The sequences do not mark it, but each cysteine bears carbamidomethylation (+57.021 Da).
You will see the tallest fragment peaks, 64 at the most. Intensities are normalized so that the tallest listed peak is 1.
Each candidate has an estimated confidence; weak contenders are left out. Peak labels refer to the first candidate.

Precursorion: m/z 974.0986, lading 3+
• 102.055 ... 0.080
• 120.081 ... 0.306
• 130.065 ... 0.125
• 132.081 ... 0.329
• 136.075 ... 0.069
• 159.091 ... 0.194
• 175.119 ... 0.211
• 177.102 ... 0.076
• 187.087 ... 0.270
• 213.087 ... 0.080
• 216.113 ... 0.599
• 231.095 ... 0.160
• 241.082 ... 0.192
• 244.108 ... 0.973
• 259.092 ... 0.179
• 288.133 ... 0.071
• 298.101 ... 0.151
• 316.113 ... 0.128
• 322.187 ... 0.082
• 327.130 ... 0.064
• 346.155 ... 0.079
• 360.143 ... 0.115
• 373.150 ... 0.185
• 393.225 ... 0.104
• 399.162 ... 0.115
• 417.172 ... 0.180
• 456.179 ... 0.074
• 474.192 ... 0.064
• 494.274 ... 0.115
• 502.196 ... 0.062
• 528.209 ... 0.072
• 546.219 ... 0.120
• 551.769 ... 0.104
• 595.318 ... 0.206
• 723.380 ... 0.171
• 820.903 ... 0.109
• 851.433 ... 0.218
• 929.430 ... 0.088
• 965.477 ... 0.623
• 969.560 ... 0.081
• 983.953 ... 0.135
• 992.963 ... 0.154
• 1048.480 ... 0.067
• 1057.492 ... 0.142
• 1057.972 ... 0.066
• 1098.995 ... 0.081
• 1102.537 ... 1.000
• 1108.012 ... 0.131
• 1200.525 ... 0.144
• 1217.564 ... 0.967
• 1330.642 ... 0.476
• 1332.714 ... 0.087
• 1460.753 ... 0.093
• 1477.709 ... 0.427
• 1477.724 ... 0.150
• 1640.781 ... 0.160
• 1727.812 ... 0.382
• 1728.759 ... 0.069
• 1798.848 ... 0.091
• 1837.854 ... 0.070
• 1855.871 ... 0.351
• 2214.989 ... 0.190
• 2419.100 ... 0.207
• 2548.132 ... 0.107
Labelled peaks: y1 175.119, y2 322.187, y3 393.225, y4 494.274, y5 595.318, y6 723.380, y7 851.433, y8 965.477, y9 1102.537, y9++ 551.769, y10 1217.564, y11 1330.642, y12 1477.724, y13 1640.781, y13++ 820.903, y14 1727.812, y15 1798.848, y16 1855.871, y17++ 992.963, y18++ 1057.492, y19 2214.989, y19++ 1108.012, y21 2419.100, y22 2548.132, b2 244.108, b3 373.150, b4 502.196, y10-NH3 1200.525, y16-H2O 1837.854, y17-H2O++ 983.953, y18-H2O++ 1048.480, y19-H2O++ 1098.995, a2 216.113, int(TE-H2O) 213.087, int(TE) 231.095, int(EE-H2O) 241.082, int(EE) 259.092, int(EEG-H2O) 298.101, int(EEG) 316.113, imm. E 102.055, imm. F 120.081, imm. Y 136.075, imm. W 159.091
Likeliest peptide: GWEEGFTEEGASYFIDHNQQTTAFR [high, 99%]
Modified residues: none
Precursor mass error: +0.1 ppm
Intensity explained: 79%
Cleavages seen: 22 of 24
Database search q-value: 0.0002
Neutral mass: 2919.274 Da

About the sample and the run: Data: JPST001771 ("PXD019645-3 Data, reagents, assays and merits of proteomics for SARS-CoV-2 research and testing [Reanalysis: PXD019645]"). Sample details: material: cells. For digestion, trypsin was used. The instrument was Orbitrap Fusion Lumos.